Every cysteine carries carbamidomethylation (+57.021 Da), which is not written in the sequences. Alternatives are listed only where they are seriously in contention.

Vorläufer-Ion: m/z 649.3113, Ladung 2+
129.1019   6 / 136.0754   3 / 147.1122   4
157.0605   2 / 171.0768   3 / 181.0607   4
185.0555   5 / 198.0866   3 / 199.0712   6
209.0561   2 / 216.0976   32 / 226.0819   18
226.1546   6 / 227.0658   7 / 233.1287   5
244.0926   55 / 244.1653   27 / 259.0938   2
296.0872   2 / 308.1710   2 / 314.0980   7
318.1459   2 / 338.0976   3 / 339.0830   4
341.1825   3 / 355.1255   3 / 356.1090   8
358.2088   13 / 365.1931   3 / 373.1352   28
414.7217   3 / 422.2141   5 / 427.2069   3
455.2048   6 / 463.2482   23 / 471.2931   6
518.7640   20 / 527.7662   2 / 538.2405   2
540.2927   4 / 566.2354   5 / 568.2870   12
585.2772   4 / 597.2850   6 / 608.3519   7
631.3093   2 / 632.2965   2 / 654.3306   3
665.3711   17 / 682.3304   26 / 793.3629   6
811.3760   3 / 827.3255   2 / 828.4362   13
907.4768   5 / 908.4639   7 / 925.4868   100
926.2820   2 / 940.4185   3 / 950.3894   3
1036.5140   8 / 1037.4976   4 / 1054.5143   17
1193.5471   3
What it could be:
1) NEEPYGHLNPK - 0.99
Formula: C57H84N16O19 | Monoisotopic mass: 1296.6099 Da | Mass error: -1.4 ppm | Explained intensity: 81% | Cleavages seen: 9 of 10 | Source protein: Phosphatidylinositol 4-kinase type 2-alpha (PI4K2A, Q9BTU6) | Neutral mass: 1296.608 Da | Order not shown by the fragments: N1-E2
Fragment matches: 129.1019: y1-H2O+, 136.0754: imm(Y), 147.1122: y1+, 216.0976: a2+, 226.0819: b2-H2O+, 226.1546: y2-H2O+, 227.0658: b2-NH3+, 244.0926: b2+, 244.1653: y2+, 259.0938: internal EE, 308.1710: internal GHL, 318.1459: internal PYG, 341.1825: y3-NH3+, 355.1255: b3-H2O+, 356.1090: b3-NH3+, 358.2088: y3+, 365.1931: internal HLN, 373.1352: b3+, 414.7217: y7++, 422.2141: internal GHLN, 455.2048: internal PYGH, 463.2482: y8++, 471.2931: y4+, 518.7640: y9-H2O++, 527.7662: y9++, 568.2870: internal PYGHL, 608.3519: y5+, 665.3711: y6+, 682.3304: internal PYGHLN, 827.3255: b7+, 828.4362: y7+, 908.4639: y8-NH3+, 925.4868: y8+, 940.4185: b8+, 1036.5140: y9-H2O+, 1037.4976: y9-NH3+

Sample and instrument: The sample is from Homo sapiens. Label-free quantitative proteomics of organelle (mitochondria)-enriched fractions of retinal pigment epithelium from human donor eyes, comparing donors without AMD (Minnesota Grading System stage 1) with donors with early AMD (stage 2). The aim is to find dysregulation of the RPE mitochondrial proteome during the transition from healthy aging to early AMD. Experimental condition: material: retinal pigment epithelium, organelle-enriched fraction; clinical group: no AMD (Minnesota Grading System stage 1). Protein digestion was performed with trypsin. Measurements were performed with Orbitrap Fusion Lumos as the instrument.